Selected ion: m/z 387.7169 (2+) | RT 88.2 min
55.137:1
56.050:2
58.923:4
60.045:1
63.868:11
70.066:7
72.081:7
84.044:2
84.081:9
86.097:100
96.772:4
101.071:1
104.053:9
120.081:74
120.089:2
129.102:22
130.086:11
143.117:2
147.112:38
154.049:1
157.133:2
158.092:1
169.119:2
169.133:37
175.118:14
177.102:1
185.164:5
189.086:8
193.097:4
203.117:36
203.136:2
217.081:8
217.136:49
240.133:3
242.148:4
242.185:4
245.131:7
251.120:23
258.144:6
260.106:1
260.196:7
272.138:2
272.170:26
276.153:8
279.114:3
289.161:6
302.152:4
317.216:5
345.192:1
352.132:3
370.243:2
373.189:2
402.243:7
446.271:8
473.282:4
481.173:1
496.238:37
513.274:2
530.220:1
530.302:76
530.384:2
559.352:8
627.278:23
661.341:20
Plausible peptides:
  IMGALGGR (prob. 0.99)
Modifications: none | Molecular formula: C32H59N11O9S | Calculated monoisotopic mass: 773.4218 Da | Neutral mass: 773.419 Da | Residues the ladder does not order: none
Assigned peaks:
55.137:1 = ?
56.050:2 = ?
58.923:4 = ?
60.045:1 = ?
63.868:11 = ?
70.066:7 = ?
72.081:7 = ?
84.044:2 = ?
84.081:9 = ?
86.097:100 = imm L/I
96.772:4 = ?
101.071:1 = ?
104.053:9 = imm M
120.081:74 = ?
120.089:2 = ?
129.102:22 = ?
130.086:11 = ?
143.117:2 = ?
147.112:38 = ?
154.049:1 = ?
157.133:2 = ?
158.092:1 = y1-NH3
169.119:2 = ?
169.133:37 = ?
175.118:14 = y1
177.102:1 = ?
185.164:5 = ?
189.086:8 = ?
193.097:4 = ?
203.117:36 = ?
203.136:2 = ?
217.081:8 = ?
217.136:49 = a2
240.133:3 = ?
242.148:4 = GAL internal
242.185:4 = ?
245.131:7 = b2
251.120:23 = ?
258.144:6 = ?
260.106:1 = MGA internal
260.196:7 = ?
272.138:2 = y3-NH3
272.170:26 = ?
276.153:8 = ?
279.114:3 = ?
289.161:6 = y3
302.152:4 = b3
317.216:5 = ?
345.192:1 = a4
352.132:3 = ?
370.243:2 = ?
373.189:2 = b4
402.243:7 = y4
446.271:8 = ?
473.282:4 = y5
481.173:1 = ?
496.238:37 = ?
513.274:2 = y6-NH3
530.220:1 = ?
530.302:76 = y6
530.384:2 = ?
559.352:8 = ?
627.278:23 = ?
661.341:20 = y7

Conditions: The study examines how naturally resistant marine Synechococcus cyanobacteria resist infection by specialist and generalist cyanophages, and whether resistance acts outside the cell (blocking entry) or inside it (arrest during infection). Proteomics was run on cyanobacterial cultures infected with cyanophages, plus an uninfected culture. Conditions of this sample: organism: Synechococcus; treatment: cyanophage infection. The protease here was trypsin. Setup: Q Exactive, HCD.